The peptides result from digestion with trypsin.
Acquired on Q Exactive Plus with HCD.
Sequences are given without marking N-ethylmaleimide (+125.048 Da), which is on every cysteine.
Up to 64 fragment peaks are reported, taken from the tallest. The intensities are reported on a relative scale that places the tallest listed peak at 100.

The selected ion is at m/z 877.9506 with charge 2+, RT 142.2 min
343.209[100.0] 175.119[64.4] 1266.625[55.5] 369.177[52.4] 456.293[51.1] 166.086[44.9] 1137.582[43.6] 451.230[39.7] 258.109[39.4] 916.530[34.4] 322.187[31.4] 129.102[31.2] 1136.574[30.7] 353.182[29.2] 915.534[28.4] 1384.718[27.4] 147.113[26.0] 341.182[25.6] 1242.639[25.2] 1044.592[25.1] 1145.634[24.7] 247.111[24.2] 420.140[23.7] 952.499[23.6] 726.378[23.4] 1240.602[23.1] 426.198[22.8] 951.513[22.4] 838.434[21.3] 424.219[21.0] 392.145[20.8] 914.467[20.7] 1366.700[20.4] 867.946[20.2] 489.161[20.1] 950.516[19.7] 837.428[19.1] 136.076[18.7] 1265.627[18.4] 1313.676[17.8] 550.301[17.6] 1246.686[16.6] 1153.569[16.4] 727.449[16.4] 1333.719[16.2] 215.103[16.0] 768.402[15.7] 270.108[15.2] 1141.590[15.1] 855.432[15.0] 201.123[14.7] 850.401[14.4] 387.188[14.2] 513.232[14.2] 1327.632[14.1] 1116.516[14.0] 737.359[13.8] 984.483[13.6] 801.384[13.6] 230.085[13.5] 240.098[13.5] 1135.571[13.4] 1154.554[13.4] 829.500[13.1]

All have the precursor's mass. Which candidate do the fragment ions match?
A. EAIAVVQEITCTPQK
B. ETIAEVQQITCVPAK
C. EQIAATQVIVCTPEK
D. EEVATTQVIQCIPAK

Best fit: C
Series b and y, matched ions: 1 for A, 1 for B, 8 for C and 2 for D.

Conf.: 99%
Assignments: 129.102: y1-H2O | 147.113: y1 | 240.098: b2-H2O | 258.109: b2 | 353.182: b3-H2O | 424.219: b4-H2O | 801.384: y6 | 914.467: y7 | 1141.590: y9 | 1242.639: y10 | 1313.676: y11 | 1366.700: y12-H2O | 1384.718: y12